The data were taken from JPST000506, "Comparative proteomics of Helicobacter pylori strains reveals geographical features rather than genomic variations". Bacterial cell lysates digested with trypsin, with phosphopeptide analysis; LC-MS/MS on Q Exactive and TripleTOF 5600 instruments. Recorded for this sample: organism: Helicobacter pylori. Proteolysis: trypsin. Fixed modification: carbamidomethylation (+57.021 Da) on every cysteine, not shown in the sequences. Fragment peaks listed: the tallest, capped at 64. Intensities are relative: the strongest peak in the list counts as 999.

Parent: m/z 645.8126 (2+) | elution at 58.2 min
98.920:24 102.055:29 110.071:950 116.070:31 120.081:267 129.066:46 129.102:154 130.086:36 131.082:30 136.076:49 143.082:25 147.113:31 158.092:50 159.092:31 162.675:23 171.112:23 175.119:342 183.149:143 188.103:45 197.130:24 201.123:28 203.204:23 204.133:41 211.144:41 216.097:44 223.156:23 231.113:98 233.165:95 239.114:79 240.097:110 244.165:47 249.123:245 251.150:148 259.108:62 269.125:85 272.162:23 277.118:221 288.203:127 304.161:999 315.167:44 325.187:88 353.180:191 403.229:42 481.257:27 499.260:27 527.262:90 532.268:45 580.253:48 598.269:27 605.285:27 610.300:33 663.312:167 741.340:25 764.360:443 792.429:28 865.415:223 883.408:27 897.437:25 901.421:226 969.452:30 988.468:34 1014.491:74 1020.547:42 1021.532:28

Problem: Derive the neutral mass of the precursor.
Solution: With 1.00728 as the proton mass, (m/z − 1.00728) × 2 = 1289.611 Da.

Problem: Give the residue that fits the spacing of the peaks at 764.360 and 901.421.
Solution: The gap equals 137.061 and corresponds to histidine (H), which has a residue mass of 137.059.

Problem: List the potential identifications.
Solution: EFLHTMLDER
Estimated confidence: near certain

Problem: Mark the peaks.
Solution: 175.119 = y_1; 304.161 = y_2; 532.268 = y_4; 663.312 = y_5; 764.360 = y_6; 901.421 = y_7; 277.118 = b_2; 527.262 = b_4; 158.092 = y_1-NH3; 883.408 = y_7-H2O; 259.108 = b_2-H2O; 610.300 = b_5-H2O; 741.340 = b_6-H2O; 969.452 = b_8-H2O; 102.055 = a_1; 249.123 = a_2; 223.156 = LH-CO internal; 239.114 = HT internal; 251.150 = LH internal; 110.071 = Imm-H; 120.081 = Imm-F

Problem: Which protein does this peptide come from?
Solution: Serine/threonine-protein kinase CtkA (ctkA, Q9ZKJ5, Helicobacter pylori), residues 269 to 278.